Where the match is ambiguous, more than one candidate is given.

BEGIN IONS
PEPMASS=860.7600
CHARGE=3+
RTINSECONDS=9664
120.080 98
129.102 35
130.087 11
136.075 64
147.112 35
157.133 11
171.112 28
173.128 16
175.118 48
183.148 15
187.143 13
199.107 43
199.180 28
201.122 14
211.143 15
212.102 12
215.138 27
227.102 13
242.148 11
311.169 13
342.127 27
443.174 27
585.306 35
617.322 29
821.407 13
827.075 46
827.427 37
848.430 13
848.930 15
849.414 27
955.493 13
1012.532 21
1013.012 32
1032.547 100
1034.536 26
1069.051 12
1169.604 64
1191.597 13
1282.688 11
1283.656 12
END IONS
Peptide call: TPEDLNTIYSYLHGMEILSNLR picked at isotope +1
P(correct): 55%
Close rivals: TPEDLN[+0.9840]TIYSYLHGMEILSNLR, 30%
Source protein: Rap guanine nucleotide exchange factor 6 (RAPGEF6, Q8TEU7) | Position in protein: 21-42 | Neutral mass: 2579.258 Da (M+1 peak)
Fragment assignments for the first candidate: Y immonium = 136.075 | a2 = 171.112 | internal LS-CO = 173.128 | y1 = 175.118 | internal TI-CO = 187.143 | b2 = 199.107 | internal LS = 201.122 | internal TI = 215.138 | internal PE = 227.102 | internal PED = 342.127 | b4 = 443.174 | y10++ = 585.306 | y14++ = 848.430 | y14++ M+1 = 848.930 | y16++ = 955.493 | y9 = 1032.547 | y18++ = 1069.051 | y10 = 1169.604 | y11 = 1282.688

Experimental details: Source species: Homo sapiens. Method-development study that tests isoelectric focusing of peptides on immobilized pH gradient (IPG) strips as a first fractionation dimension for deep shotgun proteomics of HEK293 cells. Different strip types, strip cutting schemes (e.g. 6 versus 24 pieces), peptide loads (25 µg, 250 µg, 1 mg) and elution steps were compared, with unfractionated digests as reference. Recorded for this sample: run type: fraction series; strain: HEK293; material: cells; dose: 1 mg peptide; fraction: 02. The digestion used trypsin. The technique used to fragment the peptides was HCD.